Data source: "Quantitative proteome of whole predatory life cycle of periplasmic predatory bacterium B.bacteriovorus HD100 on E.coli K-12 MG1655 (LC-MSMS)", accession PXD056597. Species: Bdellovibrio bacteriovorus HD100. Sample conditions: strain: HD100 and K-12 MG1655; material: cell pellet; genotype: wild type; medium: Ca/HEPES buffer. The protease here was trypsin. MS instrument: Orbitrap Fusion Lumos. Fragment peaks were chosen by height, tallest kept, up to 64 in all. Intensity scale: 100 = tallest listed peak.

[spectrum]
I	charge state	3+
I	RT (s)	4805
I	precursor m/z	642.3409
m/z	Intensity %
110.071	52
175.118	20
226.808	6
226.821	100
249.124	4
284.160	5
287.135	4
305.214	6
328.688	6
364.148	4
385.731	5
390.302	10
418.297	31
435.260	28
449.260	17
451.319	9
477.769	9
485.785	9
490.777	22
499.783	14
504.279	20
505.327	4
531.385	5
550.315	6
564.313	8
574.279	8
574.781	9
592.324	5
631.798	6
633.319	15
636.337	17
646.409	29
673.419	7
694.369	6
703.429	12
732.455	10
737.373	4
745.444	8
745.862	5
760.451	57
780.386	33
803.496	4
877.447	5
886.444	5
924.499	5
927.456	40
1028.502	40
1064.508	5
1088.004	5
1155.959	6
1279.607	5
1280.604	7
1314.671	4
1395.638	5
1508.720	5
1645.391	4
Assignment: [TMTpro]-ILDGGHTFFESIER
Confidence in the match: 99%
Mods: a TMTpro tag on the N-terminus | Chemical formula: C81[13C]7H134N20[15N]2O26 | Mass error: -0.3 ppm | Intensity explained: 65% | From protein: Uncharacterized protein (Bd3291, Q6MI78) | Protein positions: 88-101 | Protein's organism: Bdellovibrio bacteriovorus | Precursor neutral mass: 1924.001 Da | Residues the ladder does not order: S11-E13
Ion assignments:
175.118 y1
504.279 y4
633.319 y5
780.386 y6
927.456 y7
1028.502 y8
1279.607 y11
418.297 b1
531.385 b2
646.409 b3
703.429 b4
760.451 b5
449.260 b6^2+
499.783 b7^2+
287.135 y2-NH3
574.279 y9-H2O^2+
631.798 y11-NH3^2+
490.777 b7-H2O^2+
564.313 b8-H2O^2+
390.302 a1
732.455 a5
636.337 parent-H2O^3+
249.124 internal TF
364.148 internal FES
110.071 immonium H
305.214 tag ion
574.781 y9-H2O^2+ isotope
1280.604 y11 isotope